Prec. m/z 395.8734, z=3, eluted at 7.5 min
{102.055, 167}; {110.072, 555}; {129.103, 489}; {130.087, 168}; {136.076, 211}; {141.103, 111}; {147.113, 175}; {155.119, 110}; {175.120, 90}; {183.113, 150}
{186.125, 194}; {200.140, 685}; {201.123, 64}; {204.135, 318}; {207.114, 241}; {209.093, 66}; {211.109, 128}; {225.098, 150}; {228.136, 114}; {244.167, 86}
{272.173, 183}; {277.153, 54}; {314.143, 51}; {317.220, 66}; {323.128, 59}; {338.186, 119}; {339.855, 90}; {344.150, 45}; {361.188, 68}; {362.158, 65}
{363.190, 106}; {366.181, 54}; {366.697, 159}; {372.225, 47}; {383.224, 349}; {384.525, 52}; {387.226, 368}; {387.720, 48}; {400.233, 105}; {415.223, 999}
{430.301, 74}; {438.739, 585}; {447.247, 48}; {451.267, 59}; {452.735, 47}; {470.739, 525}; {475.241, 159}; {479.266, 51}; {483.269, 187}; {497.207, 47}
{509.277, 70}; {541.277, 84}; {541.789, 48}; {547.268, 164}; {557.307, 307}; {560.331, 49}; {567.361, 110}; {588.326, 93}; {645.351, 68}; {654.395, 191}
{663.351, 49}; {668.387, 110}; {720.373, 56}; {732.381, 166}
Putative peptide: NIEPGKM(ox)QPR, probability 0.99
PTMs: oxidation on M7 | Elemental formula: C49H84N16O16S | Monoisotopic mass: 1184.5972 Da | Precursor error: +1.0 ppm | Share of listed intensity explained: 40% | Bonds covered: 8 of 9 | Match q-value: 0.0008 | Measured neutral mass: 1184.598 Da
Marked peaks:
{102.055, 167} (imm E); {110.072, 555} (n/a); {129.103, 489} (n/a); {130.087, 168} (n/a); {136.076, 211} (n/a); {141.103, 111} (n/a); {147.113, 175} (n/a); {155.119, 110} (n/a); {175.120, 90} (y1); {183.113, 150} (n/a)
{186.125, 194} (n/a); {200.140, 685} (a2); {201.123, 64} (n/a); {204.135, 318} (n/a); {207.114, 241} (n/a); {209.093, 66} (n/a); {211.109, 128} (b2-NH3); {225.098, 150} (n/a); {228.136, 114} (b2); {244.167, 86} (n/a)
{272.173, 183} (y2); {277.153, 54} (y7 3+); {314.143, 51} (n/a); {317.220, 66} (n/a); {323.128, 59} (n/a); {338.186, 119} (y5 2+); {339.855, 90} (n/a); {344.150, 45} (n/a); {361.188, 68} (n/a); {362.158, 65} (n/a)
{363.190, 106} (n/a); {366.181, 54} (n/a); {366.697, 159} (y6 2+); {372.225, 47} (n/a); {383.224, 349} (y7-CH4SO 2+); {384.525, 52} (n/a); {387.226, 368} (n/a); {387.720, 48} (n/a); {400.233, 105} (y3); {415.223, 999} (y7 2+)
{430.301, 74} (n/a); {438.739, 585} (n/a); {447.247, 48} (n/a); {451.267, 59} (n/a); {452.735, 47} (n/a); {470.739, 525} (y8-H2O 2+); {475.241, 159} (n/a); {479.266, 51} (n/a); {483.269, 187} (y4-CH4SO); {497.207, 47} (n/a)
{509.277, 70} (n/a); {541.277, 84} (n/a); {541.789, 48} (n/a); {547.268, 164} (y4); {557.307, 307} (n/a); {560.331, 49} (n/a); {567.361, 110} (n/a); {588.326, 93} (n/a); {645.351, 68} (n/a); {654.395, 191} (n/a)
{663.351, 49} (n/a); {668.387, 110} (y6-CH4SO); {720.373, 56} (n/a); {732.381, 166} (y6)

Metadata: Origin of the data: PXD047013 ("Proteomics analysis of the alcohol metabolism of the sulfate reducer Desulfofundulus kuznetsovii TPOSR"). Source species: Desulfofundulus sp. TPOSR. The protein sample was treated with trypsin for digestion. These are HCD spectra acquired on Orbitrap Exploris 480.